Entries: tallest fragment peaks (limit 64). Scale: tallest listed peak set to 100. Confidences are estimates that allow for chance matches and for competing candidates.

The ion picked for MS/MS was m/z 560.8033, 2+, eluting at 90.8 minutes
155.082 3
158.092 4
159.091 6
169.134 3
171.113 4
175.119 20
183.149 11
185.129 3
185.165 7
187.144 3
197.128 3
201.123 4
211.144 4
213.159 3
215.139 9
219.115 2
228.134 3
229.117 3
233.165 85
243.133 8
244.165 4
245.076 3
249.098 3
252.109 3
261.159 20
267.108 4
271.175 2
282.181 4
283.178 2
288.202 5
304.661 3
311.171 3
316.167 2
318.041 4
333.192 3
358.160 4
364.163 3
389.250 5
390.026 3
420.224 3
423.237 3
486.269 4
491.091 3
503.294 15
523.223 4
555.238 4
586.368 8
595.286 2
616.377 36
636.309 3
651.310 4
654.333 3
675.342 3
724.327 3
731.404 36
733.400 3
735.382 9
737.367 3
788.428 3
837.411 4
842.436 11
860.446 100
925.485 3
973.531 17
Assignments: [(175.119, "y1"), (288.202, "y2"), (389.250, "y3"), (503.294, "y4"), (616.377, "y5"), (731.404, "y6"), (860.446, "y7"), (973.531, "y8"), (261.159, "b2"), (158.092, "y1-NH3"), (271.175, "y2-NH3"), (486.269, "y4-NH3"), (842.436, "y7-H2O"), (233.165, "a2"), (187.144, "internal-TL-CO"), (197.128, "internal-TL-H2O"), (201.123, "internal-DL-CO"), (215.139, "internal-TL"), (228.134, "internal-LN"), (229.117, "internal-DL"), (243.133, "internal-LE"), (245.076, "internal-ED"), (358.160, "internal-LED")]
First choice: FLEDLNTLR (99%)
Modified residues: none | Elemental formula: C50H81N13O16 | Calculated mass: 1119.5924 Da | Intensity explained: 73% | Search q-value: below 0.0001 | From protein: Amidase, hydantoinase/carbamoylase family (SPO3304, Q5LNA8) | Residues: 8-16 | Taxon: Ruegeria pomeroyi
Probable co-eluting peptide: AAEHNLTPIAVSC[Carbamidomethyl]HPFASWK [z=4] - y2 333.192, y3 420.224, b5 523.223, b6 636.309, y6 735.382

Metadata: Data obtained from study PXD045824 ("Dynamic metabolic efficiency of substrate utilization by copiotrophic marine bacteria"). The study covers Alteromonas macleodii and Ruegeria pomeroyi DSS-3. Sample details: strain: DSS-3; material: cells; medium: acetate. Protease: trypsin. These spectra were measured on Orbitrap Fusion.